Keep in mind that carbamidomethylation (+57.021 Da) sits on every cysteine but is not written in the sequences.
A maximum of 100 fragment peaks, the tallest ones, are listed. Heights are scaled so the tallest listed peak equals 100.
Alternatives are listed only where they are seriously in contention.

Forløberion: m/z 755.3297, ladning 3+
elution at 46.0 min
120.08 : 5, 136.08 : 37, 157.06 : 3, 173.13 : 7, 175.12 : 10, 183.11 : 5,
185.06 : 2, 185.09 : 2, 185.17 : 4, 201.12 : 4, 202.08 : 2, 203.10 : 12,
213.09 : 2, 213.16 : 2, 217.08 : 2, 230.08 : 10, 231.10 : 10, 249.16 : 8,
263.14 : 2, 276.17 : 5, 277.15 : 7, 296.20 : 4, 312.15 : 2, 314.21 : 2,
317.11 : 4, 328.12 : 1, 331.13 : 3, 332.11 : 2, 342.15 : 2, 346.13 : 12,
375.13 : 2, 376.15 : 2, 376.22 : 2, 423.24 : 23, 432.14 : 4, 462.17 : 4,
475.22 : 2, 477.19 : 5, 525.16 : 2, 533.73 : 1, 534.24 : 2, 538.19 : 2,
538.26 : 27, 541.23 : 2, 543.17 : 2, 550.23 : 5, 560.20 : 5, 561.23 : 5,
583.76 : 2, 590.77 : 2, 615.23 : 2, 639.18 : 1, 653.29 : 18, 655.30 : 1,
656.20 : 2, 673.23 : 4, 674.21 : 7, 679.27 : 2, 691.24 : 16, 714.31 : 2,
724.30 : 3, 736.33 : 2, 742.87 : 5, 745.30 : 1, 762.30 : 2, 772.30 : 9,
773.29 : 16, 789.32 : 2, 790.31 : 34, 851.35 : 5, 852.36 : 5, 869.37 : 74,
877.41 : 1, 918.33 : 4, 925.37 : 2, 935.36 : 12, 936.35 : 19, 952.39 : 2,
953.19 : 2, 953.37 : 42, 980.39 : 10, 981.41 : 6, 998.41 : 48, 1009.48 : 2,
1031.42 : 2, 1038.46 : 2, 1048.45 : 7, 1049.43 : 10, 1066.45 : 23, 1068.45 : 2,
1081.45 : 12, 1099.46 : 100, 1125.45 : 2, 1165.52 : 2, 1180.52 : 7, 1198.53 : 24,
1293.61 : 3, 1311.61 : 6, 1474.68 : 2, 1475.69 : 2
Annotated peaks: 175.12 (y1 +R), 276.17 (y2 +T), 423.24 (y3 +F), 538.26 (y4 +D), 653.29 (y5 +D), 869.37 (y7 +DT), 998.41 (y8 +E), 1099.46 (y9 +T), 550.23 (y9(2+)), 1198.53 (y10 +V), 1311.61 (y11 +I), 1474.68 (y12 +Y), 230.08 (b2 +NN[+0.9840]), 317.11 (b3 +S), 432.14 (b4 +D), 560.20 (b5 +Q), 691.24 (b6 +M), 790.31 (b7 +V), 953.37 (b8 +Y), 1066.45 (b9 +I), 1165.52 (b10 +V), 736.33 (y6-18), 851.35 (y7-18), 1081.45 (y9-18), 541.23 (y9-18(2+)), 1180.52 (y10-18), 590.77 (y10-18(2+)), 543.17 (b5-17), 673.23 (b6-18), 674.21 (b6-17), 772.30 (b7-18), 773.29 (b7-17), 935.36 (b8-18), 936.35 (b8-17), 1048.45 (b9-18), 1049.43 (b9-17), 202.08 (a2), 925.37 (a8), 1038.46 (a9), 173.13 (VT-28 internal), 183.11 (VT-18 internal), 185.17 (IV-28 internal), 201.12 (VT internal), 203.10 (TE-28 internal), 213.09 (TE-18 internal), 213.16 (IV internal), 217.08 (DT internal), 231.10 (TE internal), 249.16 (YI-28 internal), 263.14 (VY internal), 277.15 (YI internal), 296.20 (IVT-18 internal), 314.21 (IVT internal), 328.12 (TED-18 internal), 331.13 (SDQ internal), 332.11 (DTD internal), 346.13 (TED internal), 375.13 (DQM internal), 376.22 (VYI internal), 462.17 (SDQM internal), 120.08 (imm. F), 136.08 (imm. Y), 852.36 (y7-18 13C), 1475.69 (y12 13C)
Leading candidate: NN[+0.9840]SDQMVYIVTEDTDDFTR (prob. 70%); N[+0.9840]NSDQMVYIVTEDTDDFTR (prob. 30%)
Protein's organism: Homo sapiens; Precursor neutral mass: 2262.967 Da

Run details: Source organism: Homo sapiens. Proteins were cut into peptides with trypsin. Acquired with HCD fragmentation.